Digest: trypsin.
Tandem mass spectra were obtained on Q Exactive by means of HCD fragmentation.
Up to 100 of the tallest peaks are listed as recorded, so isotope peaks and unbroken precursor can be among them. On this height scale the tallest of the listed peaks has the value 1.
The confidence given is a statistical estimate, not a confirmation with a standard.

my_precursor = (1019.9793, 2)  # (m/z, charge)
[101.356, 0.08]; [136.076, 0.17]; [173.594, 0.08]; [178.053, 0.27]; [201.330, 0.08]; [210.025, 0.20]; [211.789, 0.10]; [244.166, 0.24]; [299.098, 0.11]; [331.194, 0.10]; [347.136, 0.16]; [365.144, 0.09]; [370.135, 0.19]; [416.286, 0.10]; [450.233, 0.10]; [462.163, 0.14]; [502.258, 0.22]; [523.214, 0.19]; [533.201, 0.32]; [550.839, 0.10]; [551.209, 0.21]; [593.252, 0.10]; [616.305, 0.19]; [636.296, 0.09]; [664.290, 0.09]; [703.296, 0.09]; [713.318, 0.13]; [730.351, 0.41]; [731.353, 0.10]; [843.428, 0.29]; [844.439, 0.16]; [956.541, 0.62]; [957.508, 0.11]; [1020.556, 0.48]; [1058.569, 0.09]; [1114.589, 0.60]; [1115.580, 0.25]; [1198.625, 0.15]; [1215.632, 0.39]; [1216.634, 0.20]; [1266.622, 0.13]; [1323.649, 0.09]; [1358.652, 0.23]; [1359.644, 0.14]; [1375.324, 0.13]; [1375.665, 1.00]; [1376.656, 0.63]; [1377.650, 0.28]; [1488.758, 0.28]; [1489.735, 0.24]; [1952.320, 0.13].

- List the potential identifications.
  ADGGSYIC(+57.02)TGTLLNNGNSPK
ID confidence: 0.99

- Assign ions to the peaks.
  244.17 [y2] | 331.19 [y3] | 502.26 [y5] | 616.31 [y6] | 730.35 [y7] | 843.43 [y8] | 1114.59 [y11] | 1215.63 [y12] | 1375.67 [y13] | 1488.76 [y14] | 551.21 [b6] | 664.29 [b7] | 713.32 [y7-NH3] | 1198.63 [y12-NH3] | 1358.65 [y13-NH3] | 370.14 [b5-H2O] | 533.20 [b6-H2O] | 523.21 [a6] | 636.30 [a7] | 365.14 [int. GGSY] | 136.08 [Imm-Y] | 731.35 [y7+i] | 844.44 [y8+i] | 1216.63 [y12+i] | 1359.64 [y13-NH3+i]

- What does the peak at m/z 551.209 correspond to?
  The peak at m/z 551.209 belongs to b6, i.e. the first 6 residues (ADGGSY), charge 1+.

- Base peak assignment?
  m/z 1375.665 = y13; the last 13 residues (CTGTLLNNGNSPK), charge 1+.

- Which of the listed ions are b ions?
  b6 and b7.

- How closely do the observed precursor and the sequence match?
  The theoretical m/z is 1019.9786, which gives an error of +0.7 ppm.